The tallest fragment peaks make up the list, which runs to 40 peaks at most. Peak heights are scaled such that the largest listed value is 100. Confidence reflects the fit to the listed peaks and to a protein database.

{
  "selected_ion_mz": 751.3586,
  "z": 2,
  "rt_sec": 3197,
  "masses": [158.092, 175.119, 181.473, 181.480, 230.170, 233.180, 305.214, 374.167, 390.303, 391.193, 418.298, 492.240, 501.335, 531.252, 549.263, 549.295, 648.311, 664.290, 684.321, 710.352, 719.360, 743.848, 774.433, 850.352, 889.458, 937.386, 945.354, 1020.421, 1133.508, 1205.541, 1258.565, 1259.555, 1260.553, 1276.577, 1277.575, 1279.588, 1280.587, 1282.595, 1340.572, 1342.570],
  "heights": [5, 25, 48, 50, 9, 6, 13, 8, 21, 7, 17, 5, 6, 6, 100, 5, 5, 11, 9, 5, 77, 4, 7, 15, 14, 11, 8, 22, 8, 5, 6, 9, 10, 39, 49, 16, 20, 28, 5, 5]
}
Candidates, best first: {"[+304.2071]-LM[+15.9949]SGEDGTSER": "firm"}
Modifications: a TMTpro tag on the N-terminus and oxidation on M2
Elemental formula: C53[13C]7H101N15[15N]2O25S
Theoretical neutral mass: 1500.7051 Da
Mass error: -1.6 ppm
Backbone bonds with an ion: 8 of 10
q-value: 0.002
Protein: LIM and calponin homology domains-containing protein 1 (Limch1, Q3UH68)
Location: 395-405
Species: Mus musculus
Neutral mass: 1500.703 Da
Order not fixed by the main ion series: G4-E5, S9-E10
What each peak is:
- y1-NH3, 158.09
- y1, 175.12
- cleaved tag, 305.21
- y3-NH3, 374.17
- a1, 390.30
- y3, 391.19
- b1, 418.30
- y4, 492.24
- b2-CH4SO, 501.34
- y5-H2O, 531.25
- y5, 549.26
- y6, 664.29
- prec-CH4SO 2+, 719.36
- b5-CH4SO, 774.43
- y8, 850.35
- b6-CH4SO, 889.46
- y9, 937.39
- y10-CH4SO, 1020.42

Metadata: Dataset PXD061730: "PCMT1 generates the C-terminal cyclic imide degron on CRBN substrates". The study covers Homo sapiens and Mus musculus. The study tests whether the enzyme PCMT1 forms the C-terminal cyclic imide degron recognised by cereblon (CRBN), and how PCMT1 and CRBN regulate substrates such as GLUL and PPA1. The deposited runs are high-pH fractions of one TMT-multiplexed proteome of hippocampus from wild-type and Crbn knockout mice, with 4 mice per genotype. The sample: run type: fraction series; material: hippocampus; tmt channels: wild type and Crbn knockout mice (4 each); fraction: 10. Digestion was done with trypsin. Fragmentation by HCD; spectra measured on Orbitrap Eclipse.